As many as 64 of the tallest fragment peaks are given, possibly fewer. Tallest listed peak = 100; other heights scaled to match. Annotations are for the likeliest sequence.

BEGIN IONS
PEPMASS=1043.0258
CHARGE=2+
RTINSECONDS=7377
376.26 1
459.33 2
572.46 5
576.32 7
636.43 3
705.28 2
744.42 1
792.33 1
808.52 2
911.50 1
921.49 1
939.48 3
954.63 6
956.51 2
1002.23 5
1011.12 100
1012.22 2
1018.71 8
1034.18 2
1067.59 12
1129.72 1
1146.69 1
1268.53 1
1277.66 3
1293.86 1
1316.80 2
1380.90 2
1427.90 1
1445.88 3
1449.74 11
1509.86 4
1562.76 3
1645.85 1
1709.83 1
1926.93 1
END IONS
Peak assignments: y(1) +K(tmt) at 376.26 | y(3) +IM(ox) at 636.43 | y(5) +GD at 808.52 | y(7) +PL at 1018.71 | y(10) +SFQ at 1380.90 | y(11) +E at 1509.86 | b(3) +(tmt)-AC(cam)D at 576.32 | b(4) +E at 705.28 | b(6) +SF at 939.48 | b(7) +Q at 1067.59 | b(9) +PL at 1277.66 | b(11) +GD at 1449.74 | b(12) +I at 1562.76 | b(13) +M(ox) at 1709.83 | y(8)-17 at 1129.72
Proposed peptides:
1) (tmt)-AC(cam)DESFQPLGDIM(ox)K(tmt), firm, 99%
Precursor error: +2.2 ppm | Matched intensity: 32% | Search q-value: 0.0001 | Residues whose order the peaks leave open: A1-D3, S5-F6, P8-L9, G10-D11

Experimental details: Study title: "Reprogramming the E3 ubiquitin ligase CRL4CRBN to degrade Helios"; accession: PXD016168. Source organism: Homo sapiens. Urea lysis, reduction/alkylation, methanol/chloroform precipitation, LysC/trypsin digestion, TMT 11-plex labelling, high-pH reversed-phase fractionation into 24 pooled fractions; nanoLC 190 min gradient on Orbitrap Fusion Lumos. Recorded for this sample: run type: fraction series; strain: Jurkat; material: cells; health: T-cell acute lymphoblastic leukemia cell line; time: 4 hours; tmt channels: vehicle (DMSO) x3, ALV1 1 µM, ALV2 1 µM; fraction: 14. Proteins were proteolysed with trypsin. MS2 spectra: CID, acquired on Orbitrap Fusion Lumos. MS2 resolution: low (0.5 m/z tolerance).